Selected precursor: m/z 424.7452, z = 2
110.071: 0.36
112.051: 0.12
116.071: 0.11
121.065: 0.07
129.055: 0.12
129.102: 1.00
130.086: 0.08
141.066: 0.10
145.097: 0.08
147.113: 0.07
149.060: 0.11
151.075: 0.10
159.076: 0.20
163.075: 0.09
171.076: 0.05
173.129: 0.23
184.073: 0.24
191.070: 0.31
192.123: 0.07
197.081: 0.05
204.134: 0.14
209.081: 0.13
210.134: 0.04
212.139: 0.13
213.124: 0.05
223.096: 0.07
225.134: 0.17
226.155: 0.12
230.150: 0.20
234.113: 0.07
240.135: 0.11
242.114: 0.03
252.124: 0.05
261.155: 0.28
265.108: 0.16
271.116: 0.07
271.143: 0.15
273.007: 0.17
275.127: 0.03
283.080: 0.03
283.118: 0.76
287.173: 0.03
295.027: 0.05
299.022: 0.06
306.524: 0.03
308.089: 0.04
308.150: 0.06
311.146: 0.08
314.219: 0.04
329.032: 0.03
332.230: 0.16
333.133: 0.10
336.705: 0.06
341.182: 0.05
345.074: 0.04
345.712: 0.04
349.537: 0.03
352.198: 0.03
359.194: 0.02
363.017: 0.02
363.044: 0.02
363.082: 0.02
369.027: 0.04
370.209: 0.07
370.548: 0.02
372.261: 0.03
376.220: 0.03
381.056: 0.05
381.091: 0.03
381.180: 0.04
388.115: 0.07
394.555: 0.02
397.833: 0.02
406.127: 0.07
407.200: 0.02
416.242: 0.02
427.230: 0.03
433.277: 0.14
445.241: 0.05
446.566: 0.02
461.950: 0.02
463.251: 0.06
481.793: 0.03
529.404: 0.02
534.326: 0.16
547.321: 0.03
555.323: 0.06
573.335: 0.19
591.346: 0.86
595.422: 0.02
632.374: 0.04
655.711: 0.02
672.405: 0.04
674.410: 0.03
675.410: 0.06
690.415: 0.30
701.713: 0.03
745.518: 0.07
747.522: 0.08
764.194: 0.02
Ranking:
1. GTVGTTKGK - firm
Mods: none; Calculated monoisotopic mass: 847.4763 Da; Precursor error: -0.6 ppm; Intensity explained: 38%; Cleavages seen: 7 of 8; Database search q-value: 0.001; Source protein: Phosphatase and actin regulator 2 (PHACTR2, O75167); Location: 259-267; Organism: Homo sapiens; Residues whose order the peaks leave open: G1-T2
Assignments: 129.102 -> y1-H2O, 591.346 -> y6, 690.415 -> y7, 159.076 -> b2, 230.150 -> a3, 573.335 -> y6-H2O, 534.326 -> y5, 332.230 -> y3, 433.277 -> y4, 204.134 -> y2, 240.135 -> b3-H2O, 141.066 -> b2-H2O, 130.086 -> y1-NH3, 147.113 -> y1, 336.705 -> y7-H2O²⁺, 314.219 -> y3-H2O, 672.405 -> y7-H2O, 345.712 -> y7²⁺, 287.173 -> y6-H2O²⁺, 359.194 -> TVGT internal

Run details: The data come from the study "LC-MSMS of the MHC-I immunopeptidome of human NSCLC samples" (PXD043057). This one is from Homo sapiens. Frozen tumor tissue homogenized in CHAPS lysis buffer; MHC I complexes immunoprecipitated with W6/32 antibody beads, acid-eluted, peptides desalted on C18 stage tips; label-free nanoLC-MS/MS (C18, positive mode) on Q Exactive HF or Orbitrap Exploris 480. Was there a digestion step? No, the peptides were measured without protease treatment.